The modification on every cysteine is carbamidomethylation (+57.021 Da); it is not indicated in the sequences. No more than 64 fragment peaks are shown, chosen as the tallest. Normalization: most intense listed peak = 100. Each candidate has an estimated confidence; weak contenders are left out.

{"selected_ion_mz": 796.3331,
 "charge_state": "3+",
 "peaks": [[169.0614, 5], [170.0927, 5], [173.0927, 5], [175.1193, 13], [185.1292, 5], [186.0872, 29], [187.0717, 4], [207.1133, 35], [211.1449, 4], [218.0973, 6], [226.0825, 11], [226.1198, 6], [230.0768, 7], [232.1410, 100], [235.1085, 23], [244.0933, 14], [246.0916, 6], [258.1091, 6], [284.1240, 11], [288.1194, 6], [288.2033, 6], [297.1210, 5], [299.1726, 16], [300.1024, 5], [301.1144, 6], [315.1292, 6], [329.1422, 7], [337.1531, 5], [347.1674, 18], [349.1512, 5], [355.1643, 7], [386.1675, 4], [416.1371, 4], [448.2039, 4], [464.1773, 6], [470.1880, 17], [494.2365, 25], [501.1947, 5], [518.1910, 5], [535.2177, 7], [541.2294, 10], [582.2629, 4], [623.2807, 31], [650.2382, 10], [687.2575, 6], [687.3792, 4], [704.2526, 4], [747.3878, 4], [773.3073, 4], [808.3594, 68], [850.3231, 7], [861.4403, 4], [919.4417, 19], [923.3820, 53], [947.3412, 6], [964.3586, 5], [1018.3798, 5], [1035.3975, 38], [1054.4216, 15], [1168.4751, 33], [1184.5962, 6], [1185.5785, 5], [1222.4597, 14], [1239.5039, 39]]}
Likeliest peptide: YANDADAENAIANMDGQEFDGR
Probability correct: 99%
Modifications: none | Elemental formula: C97H143N29O40S | Matched intensity: 79% | Bonds covered: 18 of 21 | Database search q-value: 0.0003 | Protein: RRM domain-containing protein (SMACR_04282, A0A8S9A220) | Position in protein: 50-71 | Organism: Sordaria macrospora | Residues the ladder does not order: Y1-A2, A7-E8, G16-Q17
Assignments: 175.1193 y1, 232.1410 y2, 347.1674 y3, 494.2365 y4, 623.2807 y5, 808.3594 y7, 923.3820 y8, 1054.4216 y9, 1168.4751 y10, 1239.5039 y11, 235.1085 b2, 349.1512 b3, 464.1773 b4, 535.2177 b5, 650.2382 b6, 850.3231 b8, 964.3586 b9, 1035.3975 b10, 518.1910 b5-NH3, 704.2526 b7-NH3, 947.3412 b9-NH3, 1018.3798 b10-NH3, 207.1133 a2, 185.1292 AI internal, 186.0872 AN internal, 187.0717 DA internal, 218.0973 NM-CO internal, 226.0825 EN-H2O internal, 230.0768 ND internal, 244.0933 EN internal, 246.0916 NM internal, 258.1091 QE internal, 297.1210 AEN-H2O internal, 299.1726 NAI internal, 301.1144 AND internal, 315.1292 AEN internal, 386.1675 AENA internal

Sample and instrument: Sample: Sordaria macrospora. Experimental condition: material: mycelium, biotin affinity-enriched proteins; medium: Biomalt maize medium. Proteolysis was carried out with trypsin. Instrument | Q Exactive HF. Processing: isotope clusters collapsed and converted to charge 1; other peaks left as measured.